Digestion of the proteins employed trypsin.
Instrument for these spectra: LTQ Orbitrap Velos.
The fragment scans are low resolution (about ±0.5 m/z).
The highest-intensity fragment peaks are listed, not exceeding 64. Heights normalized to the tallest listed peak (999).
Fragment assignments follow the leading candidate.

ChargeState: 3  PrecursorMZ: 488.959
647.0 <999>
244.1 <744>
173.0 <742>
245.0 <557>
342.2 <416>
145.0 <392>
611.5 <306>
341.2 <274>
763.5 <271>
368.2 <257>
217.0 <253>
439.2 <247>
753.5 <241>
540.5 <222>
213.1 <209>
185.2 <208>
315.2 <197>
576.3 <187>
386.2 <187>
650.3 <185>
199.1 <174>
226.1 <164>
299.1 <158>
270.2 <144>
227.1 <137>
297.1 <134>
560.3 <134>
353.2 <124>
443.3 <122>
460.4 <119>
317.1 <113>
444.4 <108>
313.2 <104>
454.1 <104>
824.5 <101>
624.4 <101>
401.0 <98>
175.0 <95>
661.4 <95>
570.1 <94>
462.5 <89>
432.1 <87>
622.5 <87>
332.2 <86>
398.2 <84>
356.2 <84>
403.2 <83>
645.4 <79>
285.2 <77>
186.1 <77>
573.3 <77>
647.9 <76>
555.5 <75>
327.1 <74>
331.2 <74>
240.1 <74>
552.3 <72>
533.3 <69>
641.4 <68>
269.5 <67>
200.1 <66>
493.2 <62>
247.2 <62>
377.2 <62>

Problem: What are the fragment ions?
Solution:
m/z 753.5: y8
m/z 377.2: y8^2
m/z 824.5: y9
m/z 540.5: y12^2
m/z 611.5: y14^2
m/z 647.0: y15^2
m/z 173.0: b2
m/z 244.1: b3
m/z 315.2: b4
m/z 386.2: b5
m/z 641.4: b8
m/z 624.4: b15^2
m/z 342.2: y4-H2O
m/z 226.1: b3-H2O
m/z 297.1: b4-H2O
m/z 368.2: b5-H2O
m/z 552.3: b7-H2O
m/z 145.0: a2
m/z 439.2: b6-H2O or y5-H2O

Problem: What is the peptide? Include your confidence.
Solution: TAAAAALAAPAKPAAAK, 99%

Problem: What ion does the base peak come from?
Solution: m/z 647.0, ion y15^2, the last 15 residues (AAAALAAPAKPAAAK), charge 2+.

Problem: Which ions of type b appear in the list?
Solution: b2, b3, b4, b5, b8 and b15.

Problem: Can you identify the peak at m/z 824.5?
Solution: m/z: 824.5 | Ion: y9 | Description: the last 9 residues (APAKPAAAK), charge 1+